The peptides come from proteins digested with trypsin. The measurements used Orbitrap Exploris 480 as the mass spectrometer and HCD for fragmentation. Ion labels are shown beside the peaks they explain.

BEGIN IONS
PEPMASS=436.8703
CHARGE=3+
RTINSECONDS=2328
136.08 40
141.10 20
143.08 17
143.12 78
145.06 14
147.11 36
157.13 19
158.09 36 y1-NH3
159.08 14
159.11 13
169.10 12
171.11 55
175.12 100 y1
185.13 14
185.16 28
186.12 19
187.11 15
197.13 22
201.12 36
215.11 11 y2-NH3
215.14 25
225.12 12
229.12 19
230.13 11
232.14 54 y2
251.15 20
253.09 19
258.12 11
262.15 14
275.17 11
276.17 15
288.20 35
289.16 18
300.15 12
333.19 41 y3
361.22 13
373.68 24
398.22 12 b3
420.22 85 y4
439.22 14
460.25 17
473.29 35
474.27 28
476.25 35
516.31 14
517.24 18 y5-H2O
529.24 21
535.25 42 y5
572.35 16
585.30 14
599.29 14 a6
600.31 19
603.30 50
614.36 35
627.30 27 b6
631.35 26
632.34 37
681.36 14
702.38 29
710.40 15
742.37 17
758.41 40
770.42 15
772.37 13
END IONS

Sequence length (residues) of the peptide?
12 residues long.

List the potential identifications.
FLHDGGFDSTGR 99%

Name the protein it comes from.
Nitrite reductase (nirS, Q1LII2), residues 330 to 341.

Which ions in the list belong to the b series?
b3 and b6.

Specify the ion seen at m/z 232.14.
m/z 232.14 is assigned as y2, that is, the last 2 residues (GR), charge 1+.